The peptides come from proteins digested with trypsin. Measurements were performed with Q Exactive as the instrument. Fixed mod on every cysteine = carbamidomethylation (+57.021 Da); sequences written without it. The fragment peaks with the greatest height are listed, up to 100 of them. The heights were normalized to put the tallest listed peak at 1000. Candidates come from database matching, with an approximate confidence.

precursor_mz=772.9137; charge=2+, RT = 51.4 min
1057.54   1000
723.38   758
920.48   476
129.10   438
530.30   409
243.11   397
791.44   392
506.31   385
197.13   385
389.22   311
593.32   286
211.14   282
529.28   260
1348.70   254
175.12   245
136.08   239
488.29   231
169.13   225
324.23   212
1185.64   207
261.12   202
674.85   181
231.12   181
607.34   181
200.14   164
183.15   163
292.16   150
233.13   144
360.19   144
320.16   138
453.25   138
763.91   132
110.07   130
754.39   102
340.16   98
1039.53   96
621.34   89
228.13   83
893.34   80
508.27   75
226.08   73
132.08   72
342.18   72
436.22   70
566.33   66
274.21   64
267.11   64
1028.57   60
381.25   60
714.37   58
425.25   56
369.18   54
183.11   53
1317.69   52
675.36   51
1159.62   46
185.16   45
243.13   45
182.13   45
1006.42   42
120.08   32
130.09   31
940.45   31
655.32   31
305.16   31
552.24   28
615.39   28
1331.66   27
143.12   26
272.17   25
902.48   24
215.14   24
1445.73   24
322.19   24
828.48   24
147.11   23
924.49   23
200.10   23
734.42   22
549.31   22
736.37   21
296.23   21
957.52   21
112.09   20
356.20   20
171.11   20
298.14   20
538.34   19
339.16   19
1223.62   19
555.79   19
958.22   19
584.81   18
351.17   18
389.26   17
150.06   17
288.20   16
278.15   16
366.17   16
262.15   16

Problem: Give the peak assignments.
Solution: 175.12 (y(1) +R) | 322.19 (y(2) +F) | 506.31 (y(4) +AL) | 621.34 (y(5) +D) | 734.42 (y(6) +L) | 791.44 (y(7) +G) | 920.48 (y(8) +E) | 1057.54 (y(9) +H) | 529.28 (y(9)²⁺) | 1185.64 (y(10) +K) | 593.32 (y(10)²⁺) | 1348.70 (y(11) +Y) | 674.85 (y(11)²⁺) | 1445.73 (y(12) +P) | 723.38 (y(12)²⁺) | 197.13 (b(2) +VP) | 360.19 (b(3) +Y) | 488.29 (b(4) +K) | 754.39 (b(6) +HE) | 924.49 (b(8) +GL) | 1039.53 (b(9) +D) | 555.79 (b(10)²⁺ +A) | 305.16 (y(2)-NH3) | 902.48 (y(8)-H2O) | 584.81 (y(10)-NH3²⁺) | 1331.66 (y(11)-NH3) | 714.37 (y(12)-H2O²⁺) | 342.18 (b(3)-H2O) | 607.34 (b(5)-H2O) | 736.37 (b(6)-H2O) | 369.18 (b(6)-NH3²⁺) | 169.13 (a(2)) | 763.91 (parent-H2O²⁺) | 143.12 (GL-CO internal) | 171.11 (GL internal) | 233.13 (PY-CO internal) | 261.12 (PY internal) | 267.11 (HE internal) | 292.16 (YK internal) | 389.22 (PYK internal) | 655.32 (PYKHE internal) | 110.07 (imm H) | 112.09 (imm R-NH3) | 120.08 (imm F) | 136.08 (imm Y)

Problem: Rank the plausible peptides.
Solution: VPYKHEGLDALFR - 99%